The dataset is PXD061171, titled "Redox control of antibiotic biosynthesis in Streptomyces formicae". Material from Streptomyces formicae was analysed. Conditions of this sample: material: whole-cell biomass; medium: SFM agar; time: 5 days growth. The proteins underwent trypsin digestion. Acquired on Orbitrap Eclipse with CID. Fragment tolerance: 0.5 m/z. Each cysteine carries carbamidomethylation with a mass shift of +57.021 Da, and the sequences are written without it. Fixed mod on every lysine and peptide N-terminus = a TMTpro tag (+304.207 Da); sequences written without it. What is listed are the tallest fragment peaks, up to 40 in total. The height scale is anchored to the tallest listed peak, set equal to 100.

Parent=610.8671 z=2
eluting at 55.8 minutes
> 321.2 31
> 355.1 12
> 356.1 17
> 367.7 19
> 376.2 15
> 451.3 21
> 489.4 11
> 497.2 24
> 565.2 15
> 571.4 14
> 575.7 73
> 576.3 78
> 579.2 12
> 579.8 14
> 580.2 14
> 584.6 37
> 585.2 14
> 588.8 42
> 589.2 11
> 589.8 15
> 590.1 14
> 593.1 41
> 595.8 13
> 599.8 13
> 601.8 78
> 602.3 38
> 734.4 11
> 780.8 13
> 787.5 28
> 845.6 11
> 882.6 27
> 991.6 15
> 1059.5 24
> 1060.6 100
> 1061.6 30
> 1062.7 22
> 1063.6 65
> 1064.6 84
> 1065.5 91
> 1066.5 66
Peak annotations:
845.6: y8
376.2: b1
489.4: b2
787.5: b5
585.2: b3-H2O
601.8: parent-H2O 2+
First choice: AINALGTTR [fairly confident]
Formula: C46[13C]7H94N14[15N]2O16 | Calculated mass: 1219.7209 Da | Cleavages seen: 3 of 8 | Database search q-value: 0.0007 | Protein: Putative transcriptional regulator (KY5_0584c, A0A291Q1X8) | Position in protein: 27-35 | Species: Streptomyces formicae | Measured neutral mass: 1219.720 Da